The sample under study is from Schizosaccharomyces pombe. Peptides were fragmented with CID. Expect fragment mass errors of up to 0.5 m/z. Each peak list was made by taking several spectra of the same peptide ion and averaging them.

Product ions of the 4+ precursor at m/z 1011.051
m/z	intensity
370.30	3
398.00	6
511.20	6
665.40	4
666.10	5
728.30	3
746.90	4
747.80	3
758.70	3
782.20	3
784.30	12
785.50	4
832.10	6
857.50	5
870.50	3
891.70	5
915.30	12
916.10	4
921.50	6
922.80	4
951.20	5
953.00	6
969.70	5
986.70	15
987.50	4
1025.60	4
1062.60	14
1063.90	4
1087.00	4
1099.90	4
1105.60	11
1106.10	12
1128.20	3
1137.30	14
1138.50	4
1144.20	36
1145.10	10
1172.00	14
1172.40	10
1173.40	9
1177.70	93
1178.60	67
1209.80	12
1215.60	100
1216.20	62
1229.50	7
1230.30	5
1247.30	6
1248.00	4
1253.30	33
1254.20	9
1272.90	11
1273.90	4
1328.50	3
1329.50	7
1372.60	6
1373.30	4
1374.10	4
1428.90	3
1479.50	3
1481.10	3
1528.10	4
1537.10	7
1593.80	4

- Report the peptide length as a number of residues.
  It has 39 residues.

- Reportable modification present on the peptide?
  No.

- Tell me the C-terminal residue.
  Residue: lysine (K).

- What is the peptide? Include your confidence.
  - VGGAIITDELDTLAQSLAFLNHVGLYPIVVHGAGPQLNK [99%]

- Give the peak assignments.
  y8 784.30; y9 921.50; y13 2+ 665.40; y14 2+ 746.90; y16 2+ 832.10; y21 2+ 1137.30; y23 2+ 1229.50; y24 2+ 1272.90; y26 2+ 1372.60; y26 3+ 915.30; y27 2+ 1428.90; y28 2+ 1479.50; y28 3+ 986.70; y29 2+ 1537.10; y30 3+ 1062.60; y32 3+ 1144.20; y33 3+ 1177.70; y34 3+ 1215.60; y35 3+ 1253.30; b10 969.70; b32 3+ or y31 3+ 1105.60

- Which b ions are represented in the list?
  b10.

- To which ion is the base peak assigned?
  What appears at m/z 1215.60 is y34 3+, namely the last 34 residues (ITDELDTLAQSLAFLNHVGLYPIVVHGAGPQLNK), charge 3+.

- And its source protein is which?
  Protein arg11, mitochondrial (arg11, P31318), residues 98 to 136.